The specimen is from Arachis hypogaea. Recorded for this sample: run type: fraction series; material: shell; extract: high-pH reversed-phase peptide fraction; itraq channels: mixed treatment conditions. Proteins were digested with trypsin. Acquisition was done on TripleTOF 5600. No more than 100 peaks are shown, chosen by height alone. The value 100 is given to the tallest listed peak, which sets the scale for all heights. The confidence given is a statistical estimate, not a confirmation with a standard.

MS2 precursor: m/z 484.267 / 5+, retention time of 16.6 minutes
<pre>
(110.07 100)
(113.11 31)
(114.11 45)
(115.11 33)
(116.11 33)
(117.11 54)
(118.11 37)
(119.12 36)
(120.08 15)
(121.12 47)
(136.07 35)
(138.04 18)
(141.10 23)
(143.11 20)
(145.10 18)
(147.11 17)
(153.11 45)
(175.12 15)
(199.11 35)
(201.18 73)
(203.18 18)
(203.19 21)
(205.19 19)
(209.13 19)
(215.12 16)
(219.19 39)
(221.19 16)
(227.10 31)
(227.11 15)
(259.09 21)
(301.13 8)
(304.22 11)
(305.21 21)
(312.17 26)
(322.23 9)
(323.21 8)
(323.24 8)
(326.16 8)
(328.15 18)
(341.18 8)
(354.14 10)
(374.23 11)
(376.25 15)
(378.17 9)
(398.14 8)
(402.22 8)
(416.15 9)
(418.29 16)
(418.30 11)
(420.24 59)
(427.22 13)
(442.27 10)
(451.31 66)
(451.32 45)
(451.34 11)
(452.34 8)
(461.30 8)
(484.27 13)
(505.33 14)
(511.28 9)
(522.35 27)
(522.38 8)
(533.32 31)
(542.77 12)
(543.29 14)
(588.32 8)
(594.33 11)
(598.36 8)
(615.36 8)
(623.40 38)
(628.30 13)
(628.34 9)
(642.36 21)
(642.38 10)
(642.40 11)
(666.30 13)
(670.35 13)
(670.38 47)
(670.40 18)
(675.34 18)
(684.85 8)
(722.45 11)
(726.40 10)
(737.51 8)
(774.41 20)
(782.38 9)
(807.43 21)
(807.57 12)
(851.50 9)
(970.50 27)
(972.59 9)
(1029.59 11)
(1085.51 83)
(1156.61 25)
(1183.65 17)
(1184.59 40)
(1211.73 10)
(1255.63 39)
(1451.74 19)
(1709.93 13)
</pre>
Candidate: (+304.21)-DLHHYDVAITPEVTAK(+304.21), 99%
Modified residues: an iTRAQ 8-plex tag on the N-terminus and an iTRAQ 8-plex tag on K16 | Elemental formula: C95[13C]14H173N27[15N]2O32 | Theoretical neutral mass: 2416.3212 Da | Explained intensity: 52% | Neutral mass: 2416.299 Da
Peaks accounted for: 110.07 = imm H | 1085.51 = b6 | 420.24 = b1 | 117.11 = reporter | 121.12 = reporter | 670.38 = b3 | 451.32 = y1 | 114.11 = reporter | 1184.59 = b7 | 1255.63 = b8 | 623.40 = y3 | 118.11 = reporter | 119.12 = reporter | 136.07 = imm Y | 115.11 = reporter | 116.11 = reporter | 533.32 = b2 | 113.11 = reporter | 970.50 = b5 | 522.35 = y2 | 1156.61 = a7 | 807.43 = b4 | 305.21 = intact tag | 1451.74 = b10-H2O | 328.15 = internal TPE | 543.29 = b6²⁺ | 505.33 = a2 | 427.22 = internal TPEV | 484.27 = precursor⁵⁺ | 722.45 = y4 | 642.38 = a3 | 726.40 = b10-H2O²⁺ | 378.17 = internal YDV | 416.15 = internal HYD | 628.34 = b8²⁺ | 851.50 = y5 | 684.85 = b9²⁺